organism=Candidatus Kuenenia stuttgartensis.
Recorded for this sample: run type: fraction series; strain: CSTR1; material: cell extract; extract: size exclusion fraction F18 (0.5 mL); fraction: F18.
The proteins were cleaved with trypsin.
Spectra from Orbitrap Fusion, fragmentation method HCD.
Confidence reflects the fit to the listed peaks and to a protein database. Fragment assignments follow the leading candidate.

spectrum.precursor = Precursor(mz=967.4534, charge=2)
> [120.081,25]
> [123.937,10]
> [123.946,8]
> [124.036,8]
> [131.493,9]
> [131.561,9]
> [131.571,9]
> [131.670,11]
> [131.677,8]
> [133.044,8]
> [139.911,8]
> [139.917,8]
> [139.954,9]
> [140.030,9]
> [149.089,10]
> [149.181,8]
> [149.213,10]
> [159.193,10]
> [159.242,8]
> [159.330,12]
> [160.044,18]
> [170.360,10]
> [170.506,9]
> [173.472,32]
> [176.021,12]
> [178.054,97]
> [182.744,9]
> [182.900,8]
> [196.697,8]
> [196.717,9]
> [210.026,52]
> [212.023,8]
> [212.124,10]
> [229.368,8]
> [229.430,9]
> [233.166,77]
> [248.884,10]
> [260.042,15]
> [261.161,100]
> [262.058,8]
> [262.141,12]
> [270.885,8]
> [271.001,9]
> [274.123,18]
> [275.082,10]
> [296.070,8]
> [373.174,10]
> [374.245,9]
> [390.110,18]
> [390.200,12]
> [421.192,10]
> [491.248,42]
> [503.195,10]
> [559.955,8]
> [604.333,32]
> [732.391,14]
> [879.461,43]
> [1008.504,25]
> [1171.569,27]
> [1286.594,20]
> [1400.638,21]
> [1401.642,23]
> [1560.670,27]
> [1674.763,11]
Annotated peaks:
262.14,y2 +DK
390.20,y3 +Q
491.25,y4 +T
604.33,y5 +L
732.39,y6 +Q
879.46,y7 +F
1008.50,y8 +E
1171.57,y9 +Y
1286.59,y10 +D
1400.64,y11 +N
1560.67,y12 +C[Carbamidomethyl]
261.16,b2 +IF
374.25,b3 +I
373.17,y3-NH3
233.17,a2
274.12,int. IC[Carbamidomethyl]
275.08,int. C[Carbamidomethyl]N
390.11,int. C[Carbamidomethyl]ND
421.19,int. FIC[Carbamidomethyl]
503.20,int. IC[Carbamidomethyl]ND
120.08,imm. F
133.04,imm. C(cam)
1401.64,y11 isotope
Likeliest peptide: IFIC[Carbamidomethyl]NDYEFQLTQDK, probability 99%
Elemental formula: C87H128N20O28S
Calculated monoisotopic mass: 1932.8928 Da
Bond coverage: 12 of 14
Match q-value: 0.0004
Organism: Kuenenia stuttgartiensis
Residues whose order the peaks leave open: I1-F2, D14-K15